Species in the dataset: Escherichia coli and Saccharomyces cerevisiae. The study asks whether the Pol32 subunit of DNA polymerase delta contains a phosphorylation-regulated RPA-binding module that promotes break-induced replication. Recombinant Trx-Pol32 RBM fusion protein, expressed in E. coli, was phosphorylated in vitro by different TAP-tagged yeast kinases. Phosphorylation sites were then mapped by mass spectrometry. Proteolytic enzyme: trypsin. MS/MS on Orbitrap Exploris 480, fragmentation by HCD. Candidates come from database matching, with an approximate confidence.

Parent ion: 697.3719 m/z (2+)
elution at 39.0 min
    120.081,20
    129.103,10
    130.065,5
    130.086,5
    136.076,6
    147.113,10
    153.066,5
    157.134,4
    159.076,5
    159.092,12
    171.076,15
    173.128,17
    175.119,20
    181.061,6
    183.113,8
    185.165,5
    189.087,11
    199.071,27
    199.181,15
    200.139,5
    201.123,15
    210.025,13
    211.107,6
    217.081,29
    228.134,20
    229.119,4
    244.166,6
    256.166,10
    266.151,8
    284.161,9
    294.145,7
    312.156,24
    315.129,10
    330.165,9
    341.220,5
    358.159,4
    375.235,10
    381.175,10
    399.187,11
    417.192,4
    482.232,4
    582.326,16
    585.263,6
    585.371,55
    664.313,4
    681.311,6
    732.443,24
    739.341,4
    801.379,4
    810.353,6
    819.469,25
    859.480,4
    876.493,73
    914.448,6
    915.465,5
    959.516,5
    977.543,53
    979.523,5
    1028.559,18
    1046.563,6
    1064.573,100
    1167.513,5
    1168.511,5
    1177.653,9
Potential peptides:
- ESISTGSFPITVR (prob. 99%)
Precursor mass error: +3.1 ppm | Backbone bonds with an ion: 9 of 12 | Protein match: DNA replication licensing factor MCM2 (MCM2, P29469) | Taxon: Saccharomyces cerevisiae | Order not fixed by the main ion series: E1-S2, P9-I10, T11-V12
Peak labels: {"Imm-F": 120.081, "internal-TG": 159.076, "internal-SI-CO": 173.128, "y1": 175.119, "internal-SI-H2O": 183.113, "a2": 189.087, "b2-H2O": 199.071, "internal-SI": 201.123, "b2": 217.081, "b3-H2O": 312.156, "b3": 330.165, "y3": 375.235, "b4-H2O": 399.187, "y5": 585.371, "y6": 732.443, "y7": 819.469, "y8": 876.493, "y9": 977.543, "y10-H2O": 1046.563, "y10": 1064.573, "y11": 1177.653}